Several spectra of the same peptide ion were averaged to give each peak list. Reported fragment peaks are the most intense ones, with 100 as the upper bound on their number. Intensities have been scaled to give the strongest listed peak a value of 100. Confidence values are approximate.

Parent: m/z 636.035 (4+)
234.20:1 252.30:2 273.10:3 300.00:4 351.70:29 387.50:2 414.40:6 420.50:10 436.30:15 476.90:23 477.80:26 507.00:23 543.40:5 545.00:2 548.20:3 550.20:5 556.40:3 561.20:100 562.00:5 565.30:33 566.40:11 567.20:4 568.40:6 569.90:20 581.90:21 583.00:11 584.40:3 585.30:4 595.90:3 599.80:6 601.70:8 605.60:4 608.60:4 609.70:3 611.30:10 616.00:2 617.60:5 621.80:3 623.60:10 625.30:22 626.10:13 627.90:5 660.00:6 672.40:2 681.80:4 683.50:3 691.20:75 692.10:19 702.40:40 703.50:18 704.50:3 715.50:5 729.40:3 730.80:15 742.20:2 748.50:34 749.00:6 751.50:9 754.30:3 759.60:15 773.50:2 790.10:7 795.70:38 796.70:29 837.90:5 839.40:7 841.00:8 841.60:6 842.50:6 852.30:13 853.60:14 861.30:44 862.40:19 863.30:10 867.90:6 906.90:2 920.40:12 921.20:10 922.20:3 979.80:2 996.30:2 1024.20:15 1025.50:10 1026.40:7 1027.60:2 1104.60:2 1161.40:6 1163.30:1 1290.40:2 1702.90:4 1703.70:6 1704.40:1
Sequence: C[+39.9949]RPGMFEYHLEGEIHHEFNR
Confidence: 0.99
Modified residues: cyclised carbamidomethylation on C1; Calculated mass: 2540.1114 Da; Share of listed intensity explained: 62%; Protein match: Xaa-Pro aminopeptidase (pepP, P15034); Species: Escherichia coli; Residues the ladder does not order: C1-R2, P3-M5, F6-E7, L10-E11, F18-R20
Ion assignments: [(436.30, "y3+"), (565.30, "y4+"), (702.40, "y5+"), (351.70, "y5++"), (839.40, "y6+"), (420.50, "y6++"), (476.90, "y7++"), (569.90, "y9++"), (691.20, "y11++"), (759.60, "y12++"), (507.00, "y12+++"), (841.00, "y13++"), (561.20, "y13+++"), (748.50, "y18+++"), (300.00, "b2+"), (585.30, "b5+"), (861.30, "b7+"), (1161.40, "b9+"), (730.80, "b12++"), (795.70, "b13++"), (1702.90, "b14+"), (852.30, "b14++"), (920.40, "b15++"), (548.20, "y4-NH3+"), (625.30, "y10-H2O++"), (566.40, "y4+ isotope"), (703.50, "y5+ isotope"), (862.40, "b7+ isotope")]

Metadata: Taxonomy: Escherichia coli. Fragmented using CID. Fragment tolerance: 0.5 m/z.